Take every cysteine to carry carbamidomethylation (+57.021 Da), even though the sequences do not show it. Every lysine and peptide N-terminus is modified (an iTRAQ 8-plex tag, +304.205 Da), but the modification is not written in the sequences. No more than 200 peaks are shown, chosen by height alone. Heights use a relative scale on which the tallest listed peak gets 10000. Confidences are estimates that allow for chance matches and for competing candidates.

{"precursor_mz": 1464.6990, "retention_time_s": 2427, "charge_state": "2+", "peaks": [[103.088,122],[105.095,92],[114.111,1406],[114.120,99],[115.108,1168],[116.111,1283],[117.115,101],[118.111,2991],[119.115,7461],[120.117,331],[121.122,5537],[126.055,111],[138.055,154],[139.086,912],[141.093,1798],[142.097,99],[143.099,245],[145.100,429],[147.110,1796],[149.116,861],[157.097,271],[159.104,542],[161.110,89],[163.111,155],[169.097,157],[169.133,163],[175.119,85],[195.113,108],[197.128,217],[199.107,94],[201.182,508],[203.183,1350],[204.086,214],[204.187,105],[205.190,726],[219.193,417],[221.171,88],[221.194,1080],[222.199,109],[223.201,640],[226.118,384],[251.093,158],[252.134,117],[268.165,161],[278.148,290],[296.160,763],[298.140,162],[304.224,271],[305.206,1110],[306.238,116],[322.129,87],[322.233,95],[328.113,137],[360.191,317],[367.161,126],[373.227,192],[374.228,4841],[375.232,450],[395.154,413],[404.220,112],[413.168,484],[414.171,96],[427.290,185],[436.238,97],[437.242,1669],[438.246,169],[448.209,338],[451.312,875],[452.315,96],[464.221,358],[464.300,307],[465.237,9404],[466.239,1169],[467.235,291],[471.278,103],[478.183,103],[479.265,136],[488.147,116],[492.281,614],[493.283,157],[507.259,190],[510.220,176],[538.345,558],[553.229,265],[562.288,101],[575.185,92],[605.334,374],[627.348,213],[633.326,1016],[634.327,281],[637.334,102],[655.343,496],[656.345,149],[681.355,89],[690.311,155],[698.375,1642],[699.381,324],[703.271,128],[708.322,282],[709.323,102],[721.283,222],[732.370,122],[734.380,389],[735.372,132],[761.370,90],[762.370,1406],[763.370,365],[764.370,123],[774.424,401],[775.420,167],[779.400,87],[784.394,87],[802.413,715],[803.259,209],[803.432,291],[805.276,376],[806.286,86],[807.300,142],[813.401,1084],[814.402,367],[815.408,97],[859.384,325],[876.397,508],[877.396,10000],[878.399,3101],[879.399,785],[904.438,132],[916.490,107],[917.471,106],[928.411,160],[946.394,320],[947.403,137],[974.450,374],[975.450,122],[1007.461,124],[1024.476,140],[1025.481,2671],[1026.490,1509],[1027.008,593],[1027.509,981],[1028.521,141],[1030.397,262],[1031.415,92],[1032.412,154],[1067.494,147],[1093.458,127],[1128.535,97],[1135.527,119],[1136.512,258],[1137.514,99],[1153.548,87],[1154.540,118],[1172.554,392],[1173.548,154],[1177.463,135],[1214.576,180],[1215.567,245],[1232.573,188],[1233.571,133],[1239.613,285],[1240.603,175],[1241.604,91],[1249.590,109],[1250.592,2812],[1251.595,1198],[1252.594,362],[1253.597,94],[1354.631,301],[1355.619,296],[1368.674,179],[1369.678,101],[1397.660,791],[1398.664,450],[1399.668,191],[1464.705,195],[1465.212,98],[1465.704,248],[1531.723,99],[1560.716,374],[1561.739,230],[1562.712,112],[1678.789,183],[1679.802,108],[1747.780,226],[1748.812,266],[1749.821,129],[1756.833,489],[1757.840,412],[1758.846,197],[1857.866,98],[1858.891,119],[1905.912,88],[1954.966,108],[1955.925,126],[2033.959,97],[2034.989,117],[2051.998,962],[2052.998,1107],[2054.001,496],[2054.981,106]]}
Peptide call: CPAEDPPTPVYFPQPDDCSK (99%)
Modified residues: only the fixed ones; Chemical formula: C115[13C]14H194N30[15N]2O41S2; Monoisotopic mass: 2927.3931 Da; Intensity explained: 68%; Bonds covered: 17 of 19; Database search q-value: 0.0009; Protein match: Peritrophin (C7M84_024380, A0A3R7MH79); Residues: 55-74; Organism: Penaeus vannamei; Measured neutral mass: 2927.383 Da; Residues the ladder does not order: P9-V10, P15-D16
Explained peaks: 114.111 reporter | 114.120 reporter | 115.108 reporter | 116.111 reporter | 117.115 reporter | 118.111 reporter | 119.115 reporter | 120.117 reporter | 121.122 reporter | 169.097 PA internal | 169.133 PV-CO internal | 195.113 PP internal | 197.128 PV internal | 199.107 PT internal | 226.118 PQ internal | 278.148 PPT-H2O internal | 296.160 PPT internal | 298.140 PAE internal | 328.113 PDD internal | 360.191 PVY internal | 437.242 a1 | 438.246 a1 isotope | 451.312 y1 | 452.315 y1 isotope | 465.237 b1 | 466.239 b1 isotope | 492.281 PPTPV internal | 493.283 PPTPV internal isotope | 507.259 PVYF internal | 538.345 y2 | 562.288 b2 | 605.334 a3 | 633.326 b3 | 634.327 b3 isotope | 655.343 PPTPVY internal | 656.345 PPTPVY internal isotope | 681.355 y3-NH3 | 698.375 y3 | 699.381 y3 isotope | 732.370 PVYFPQ internal | 734.380 a4 | 762.370 b4 | 763.370 b4 isotope | 764.370 b4 2nd isotope | 813.401 y4 | 814.402 y4 isotope | 815.408 y4 2nd isotope | 859.384 b5-H2O | 877.396 b5 | 878.399 b5 isotope | 879.399 b5 2nd isotope | 974.450 b6 | 975.450 b6 isotope | 1007.461 y6-H2O | 1025.481 y6 | 1026.490 y6 isotope | 1135.527 y7-H2O | 1136.512 y7-NH3 | 1137.514 y7-NH3 isotope | 1153.548 y7 | 1154.540 b8-H2O | 1172.554 b8 | 1173.548 b8 isotope | 1232.573 y19²⁺ | 1250.592 y8 | 1251.595 y8 isotope | 1252.594 y8 2nd isotope | 1253.597 y8 3rd isotope | 1368.674 b10 | 1369.678 b10 isotope | 1397.660 y9 | 1398.664 y9 isotope | 1399.668 y9 2nd isotope | 1531.723 b11 | 1560.716 y10 | 1678.789 b12 | 1679.802 b12 isotope | 1756.833 y12 | 1757.840 y12 isotope | 1758.846 y12 2nd isotope | 1857.866 y13 | 1954.966 y14 | 2033.959 y15-H2O | 2034.989 y15-NH3 | 2051.998 y15 | 2052.998 y15 isotope | 2054.001 y15 2nd isotope

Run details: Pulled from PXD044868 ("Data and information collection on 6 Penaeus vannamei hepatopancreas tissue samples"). Species of origin: Penaeus vannamei. Recorded for this sample: material: hepatopancreas; treatment: white spot syndrome virus infection; time: 12 h post infection. The proteins had been digested by trypsin. The experiment used Q Exactive HF as its mass spectrometer.